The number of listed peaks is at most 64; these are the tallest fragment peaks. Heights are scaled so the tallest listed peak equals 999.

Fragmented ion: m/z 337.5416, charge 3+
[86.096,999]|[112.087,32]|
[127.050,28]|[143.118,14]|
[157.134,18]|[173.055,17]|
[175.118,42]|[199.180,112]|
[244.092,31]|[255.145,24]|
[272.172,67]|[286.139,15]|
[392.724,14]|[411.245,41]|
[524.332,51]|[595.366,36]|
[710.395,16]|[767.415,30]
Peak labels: 175.118 is y1 | 272.172 is y2 | 392.724 is y7^2 | 255.145 is y2-NH3 | 411.245 is y3-NH3 | 524.332 is y4-NH3 | 595.366 is y5-NH3 | 710.395 is y6-NH3 | 767.415 is y7-NH3 | 199.180 is a2 | 173.055 is internal-GD | 244.092 is internal-GDA | 286.139 is internal-LGD | 86.096 is Imm-L/I | 112.087 is Imm-R-NH3
Sequence: LLGDALRPR
Conf.: 90%
Modifications: none; Chemical formula: C44H79N15O12; Monoisotopic mass: 1009.6033 Da; Share of listed intensity explained: 96%; Bond coverage: 3 of 8; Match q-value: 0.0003; Organism: Helicobacter pylori; Neutral mass: 1009.603 Da

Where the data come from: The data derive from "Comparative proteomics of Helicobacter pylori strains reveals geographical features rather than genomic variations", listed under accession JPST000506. Experimental condition: organism: Helicobacter pylori. Proteolysis: trypsin.